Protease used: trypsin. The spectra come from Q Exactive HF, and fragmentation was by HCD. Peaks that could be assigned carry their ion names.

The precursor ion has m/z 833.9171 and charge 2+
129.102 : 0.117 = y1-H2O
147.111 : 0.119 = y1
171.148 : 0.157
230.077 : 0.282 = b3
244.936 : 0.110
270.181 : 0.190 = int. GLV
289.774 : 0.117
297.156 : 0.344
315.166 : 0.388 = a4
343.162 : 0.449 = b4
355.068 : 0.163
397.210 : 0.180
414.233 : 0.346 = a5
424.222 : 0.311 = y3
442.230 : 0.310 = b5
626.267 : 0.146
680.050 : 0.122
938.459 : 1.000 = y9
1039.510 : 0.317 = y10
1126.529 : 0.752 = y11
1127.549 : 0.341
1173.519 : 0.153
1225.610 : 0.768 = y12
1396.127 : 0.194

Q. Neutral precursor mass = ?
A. Mass (neutral) 1665.820 Da, computed as (m/z − 1.00728) × 2.

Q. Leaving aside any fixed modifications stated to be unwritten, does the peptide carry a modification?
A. No.

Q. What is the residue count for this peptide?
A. Residues: 17.

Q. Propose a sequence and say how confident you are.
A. GDGLVVSTPTGSTAYNK, 99%

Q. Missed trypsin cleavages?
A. Zero.

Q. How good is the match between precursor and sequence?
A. The error is -0.8 ppm relative to the theoretical m/z of 833.9178.